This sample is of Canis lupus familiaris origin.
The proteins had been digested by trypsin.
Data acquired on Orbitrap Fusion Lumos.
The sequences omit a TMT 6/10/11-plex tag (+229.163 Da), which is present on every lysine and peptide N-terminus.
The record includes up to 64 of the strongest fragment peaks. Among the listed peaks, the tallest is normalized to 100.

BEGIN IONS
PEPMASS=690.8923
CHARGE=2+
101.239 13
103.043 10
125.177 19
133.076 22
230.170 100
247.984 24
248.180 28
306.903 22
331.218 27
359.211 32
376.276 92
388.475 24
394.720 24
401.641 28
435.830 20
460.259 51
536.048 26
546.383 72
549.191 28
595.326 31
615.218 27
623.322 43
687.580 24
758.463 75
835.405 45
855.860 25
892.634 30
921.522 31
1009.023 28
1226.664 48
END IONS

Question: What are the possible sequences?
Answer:
1. ETYPDAVK (prob. 95%)

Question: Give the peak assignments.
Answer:
376.276: y1 +K
546.383: y3 +AV
758.463: y5 +PD
921.522: y6 +Y
359.211: b1 +E
460.259: b2 +T
623.322: b3 +Y
835.405: b5 +PD
331.218: a1
595.326: a3
230.170: tag ion

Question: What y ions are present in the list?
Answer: y1, y3, y5 and y6.

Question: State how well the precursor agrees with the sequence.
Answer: The deviation from the calculated m/z of 690.8924 is -0.1 ppm.

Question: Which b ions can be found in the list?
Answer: b1, b2, b3 and b5.